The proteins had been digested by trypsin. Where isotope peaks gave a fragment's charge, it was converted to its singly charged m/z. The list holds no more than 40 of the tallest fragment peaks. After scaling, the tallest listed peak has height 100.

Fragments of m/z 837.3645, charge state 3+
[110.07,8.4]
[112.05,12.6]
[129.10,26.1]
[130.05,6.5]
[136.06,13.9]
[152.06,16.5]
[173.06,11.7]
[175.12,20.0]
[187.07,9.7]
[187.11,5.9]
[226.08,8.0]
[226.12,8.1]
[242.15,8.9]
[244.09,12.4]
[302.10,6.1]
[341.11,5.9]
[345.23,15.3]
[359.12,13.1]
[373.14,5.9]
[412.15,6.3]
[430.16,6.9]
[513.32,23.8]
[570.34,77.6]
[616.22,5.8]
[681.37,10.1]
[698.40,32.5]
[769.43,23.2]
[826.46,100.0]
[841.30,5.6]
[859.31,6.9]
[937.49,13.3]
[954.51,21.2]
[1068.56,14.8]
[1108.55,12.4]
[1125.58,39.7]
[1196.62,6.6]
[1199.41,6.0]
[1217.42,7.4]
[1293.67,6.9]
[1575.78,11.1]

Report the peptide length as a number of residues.
A total of 28 residues.

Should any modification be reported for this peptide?
Yes, modified as follows: deamidation on N1 and deamidation on N4.

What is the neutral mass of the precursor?
The neutral mass is 2509.072 Da, from (m/z − 1.00728) × 3.

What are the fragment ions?
175.12 y1+, 345.23 y3+, 513.32 y5+, 570.34 y6+, 698.40 y7+, 769.43 y8+, 826.46 y9+, 954.51 y10+, 1068.56 y11+, 1125.58 y12+, 1196.62 y13+, 1293.67 y14+, 173.06 b2+, 244.09 b3+, 359.12 b4+, 859.31 b10+, 1217.42 b14+, 681.37 y7-NH3+, 937.49 y10-NH3+, 1108.55 y12-NH3+, 226.08 b3-H2O+, 341.11 b4-H2O+, 841.30 b10-H2O+, 1199.41 b14-H2O+, 187.07 internal AN(deam), 226.12 internal GPA, 242.15 internal AGL, 302.10 internal DGE, 373.14 internal ADGE

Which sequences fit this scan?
{"N(deam)GAN(deam)GADGEAGEDGPAGNQGAQGPAGLR": 0.95}

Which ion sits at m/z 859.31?
m/z 859.31, ion b10+, the first 10 residues (NGANGADGEA), charge 1+.

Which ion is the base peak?
The ion observed at m/z 826.46 is y9+. It represents the last 9 residues (GAQGPAGLR), charge 1+.

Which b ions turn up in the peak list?
b2, b3, b4, b10 and b14.

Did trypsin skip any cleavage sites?
Missed sites: 0.